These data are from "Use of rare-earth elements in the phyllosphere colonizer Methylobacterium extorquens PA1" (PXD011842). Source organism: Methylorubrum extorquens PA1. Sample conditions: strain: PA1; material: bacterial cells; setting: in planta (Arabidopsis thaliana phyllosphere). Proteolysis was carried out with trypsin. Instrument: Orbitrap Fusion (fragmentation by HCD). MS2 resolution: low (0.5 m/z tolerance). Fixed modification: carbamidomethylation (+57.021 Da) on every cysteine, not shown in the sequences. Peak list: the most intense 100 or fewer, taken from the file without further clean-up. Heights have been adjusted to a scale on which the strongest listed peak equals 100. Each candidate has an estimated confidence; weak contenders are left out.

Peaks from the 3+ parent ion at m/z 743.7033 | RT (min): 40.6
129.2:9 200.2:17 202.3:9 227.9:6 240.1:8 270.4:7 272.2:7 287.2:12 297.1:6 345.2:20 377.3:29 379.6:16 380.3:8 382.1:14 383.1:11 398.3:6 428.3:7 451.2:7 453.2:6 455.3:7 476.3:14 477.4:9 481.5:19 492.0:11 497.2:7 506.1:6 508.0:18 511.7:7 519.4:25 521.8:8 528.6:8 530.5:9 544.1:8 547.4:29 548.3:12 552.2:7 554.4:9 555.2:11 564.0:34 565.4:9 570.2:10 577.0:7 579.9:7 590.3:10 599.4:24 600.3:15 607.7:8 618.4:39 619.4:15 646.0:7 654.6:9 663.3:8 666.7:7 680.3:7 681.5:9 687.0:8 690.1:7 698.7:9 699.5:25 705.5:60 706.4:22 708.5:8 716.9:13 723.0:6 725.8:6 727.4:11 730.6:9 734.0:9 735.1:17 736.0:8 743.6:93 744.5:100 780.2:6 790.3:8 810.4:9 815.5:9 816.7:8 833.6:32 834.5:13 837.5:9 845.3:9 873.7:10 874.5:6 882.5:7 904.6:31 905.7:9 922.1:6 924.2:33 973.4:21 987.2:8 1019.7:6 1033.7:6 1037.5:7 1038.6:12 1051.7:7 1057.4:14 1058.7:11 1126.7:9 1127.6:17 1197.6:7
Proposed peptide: MLHVAEETSGAAQAQSAAVTTR - 0.99
Molecular formula: C91H153N29O34S | Calculated monoisotopic mass: 2228.0855 Da | Mass error: +1.1 ppm | Matched intensity: 30% | Bond coverage: 12 of 21 | Protein match: Apolipoprotein A1/A4/E (TK0001_0848, A0A2N9AJV8) | Protein positions: 699-720 | Protein's organism: Methylorubrum extorquens | Measured neutral mass: 2228.088 Da
Peak assignments:
- y7, 705.5
- y6, 618.4
- b11++, 564.0
- y8, 833.6
- y9, 904.6
- y5, 547.4
- y3, 377.3
- b12++, 599.4
- y7 13C, 706.4
- b4, 481.5
- y6 13C, 619.4
- y4, 476.3
- y8 13C, 834.5
- y5 13C, 548.3
- b6, 681.5
- b11, 1126.7
- y9 13C, 905.7
- y8-H2O, 815.5
- b7, 810.4
- b12, 1197.6